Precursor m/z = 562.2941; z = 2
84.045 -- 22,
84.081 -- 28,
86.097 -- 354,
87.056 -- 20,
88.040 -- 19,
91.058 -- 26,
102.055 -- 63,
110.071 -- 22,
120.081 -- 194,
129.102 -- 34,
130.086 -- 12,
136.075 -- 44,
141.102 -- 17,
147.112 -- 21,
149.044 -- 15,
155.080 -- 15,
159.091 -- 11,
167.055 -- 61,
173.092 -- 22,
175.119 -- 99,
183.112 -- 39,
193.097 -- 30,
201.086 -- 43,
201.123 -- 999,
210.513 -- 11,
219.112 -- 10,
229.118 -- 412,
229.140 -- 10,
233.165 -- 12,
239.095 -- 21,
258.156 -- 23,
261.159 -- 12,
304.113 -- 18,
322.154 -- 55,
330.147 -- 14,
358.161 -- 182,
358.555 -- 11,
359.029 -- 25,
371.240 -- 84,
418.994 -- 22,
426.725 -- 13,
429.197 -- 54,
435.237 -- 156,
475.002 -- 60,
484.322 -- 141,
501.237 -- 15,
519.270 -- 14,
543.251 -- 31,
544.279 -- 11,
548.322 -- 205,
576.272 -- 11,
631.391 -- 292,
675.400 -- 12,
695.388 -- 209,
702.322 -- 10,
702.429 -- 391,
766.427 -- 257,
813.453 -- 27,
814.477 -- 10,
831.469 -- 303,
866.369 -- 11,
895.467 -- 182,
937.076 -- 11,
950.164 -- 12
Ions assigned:
  175.119 y1
  322.154 y2
  435.237 y3
  548.322 y4
  695.388 y5
  766.427 y6
  895.467 y7
  229.118 b2
  358.161 b3
  429.197 b4
  258.156 y2-CH4SO
  371.240 y3-CH4SO
  484.322 y4-CH4SO
  631.391 y5-CH4SO
  702.429 y6-CH4SO
  831.469 y7-CH4SO
  88.040 a1
  201.123 a2
  173.092 int(EA-CO)
  201.086 int(EA)
  219.112 int(AF)
  233.165 int(FL-CO)
  261.159 int(FL)
  84.045 imm(E-H2O)
  86.097 imm(L/I)
  102.055 imm(E)
  120.081 imm(F)
Sequence: DLEAFLIM(+15.99)R (confidence 0.99)
Modifications: oxidation on M8
Monoisotopic mass: 1122.5743 Da
Explained intensity: 86%
Bonds covered: 7 of 8
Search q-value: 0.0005
Protein match: Uncharacterized conserved protein YbbC, DUF1343 family (SAMN05444388_102378, A0A1M5J472)
Taxon: Flavobacterium johnsoniae
Measured neutral mass: 1122.574 Da

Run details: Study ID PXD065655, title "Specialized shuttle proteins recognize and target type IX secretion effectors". Taxon: Flavobacterium johnsoniae. Sample conditions: strain: CJ1827 (streptomycin-resistant derivative of ATCC 17061); material: cell lysate; medium: Casitone Yeast Extract (CYE); extract: anti-GFP co-immunoprecipitation after DSSO cross-linking. Proteins were cut into peptides with trypsin. Instrument = Q Exactive Plus. Fragments with a clear isotope pattern were recalculated as singly charged ions.